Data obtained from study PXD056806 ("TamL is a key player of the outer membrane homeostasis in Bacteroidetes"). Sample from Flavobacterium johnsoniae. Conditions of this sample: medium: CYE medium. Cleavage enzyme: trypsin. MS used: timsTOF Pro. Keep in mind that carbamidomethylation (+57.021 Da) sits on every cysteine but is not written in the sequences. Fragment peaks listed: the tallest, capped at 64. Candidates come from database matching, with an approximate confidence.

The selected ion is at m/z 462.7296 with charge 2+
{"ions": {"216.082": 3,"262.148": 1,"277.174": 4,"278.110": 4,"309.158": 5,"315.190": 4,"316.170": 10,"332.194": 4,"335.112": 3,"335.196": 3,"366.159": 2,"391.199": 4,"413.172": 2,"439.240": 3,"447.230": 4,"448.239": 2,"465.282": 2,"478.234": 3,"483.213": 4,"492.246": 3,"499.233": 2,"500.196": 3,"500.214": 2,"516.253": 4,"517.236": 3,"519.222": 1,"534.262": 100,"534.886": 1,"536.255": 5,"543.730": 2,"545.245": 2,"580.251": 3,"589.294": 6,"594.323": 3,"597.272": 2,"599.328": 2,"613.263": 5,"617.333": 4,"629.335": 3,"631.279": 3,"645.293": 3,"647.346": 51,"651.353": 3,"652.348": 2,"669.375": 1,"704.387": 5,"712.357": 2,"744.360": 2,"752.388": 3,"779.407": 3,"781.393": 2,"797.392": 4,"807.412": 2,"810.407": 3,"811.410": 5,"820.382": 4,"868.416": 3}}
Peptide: GGYISNASR
How sure: very strong, 99%
Alternative assignments: none close
Modifications: none | Theoretical neutral mass: 923.4461 Da | Explained intensity: 57% | Neutral mass: 923.445 Da | Specificity: one end was not made by the enzyme
Annotation: 262.148 = y2 | 447.230 = y4 | 534.262 = y5 | 647.346 = y6 | 810.407 = y7 | 278.110 = b3 | 391.199 = b4 | 478.234 = b5 | 516.253 = y5-H2O | 517.236 = y5-NH3 | 629.335 = y6-H2O | 645.293 = b7-H2O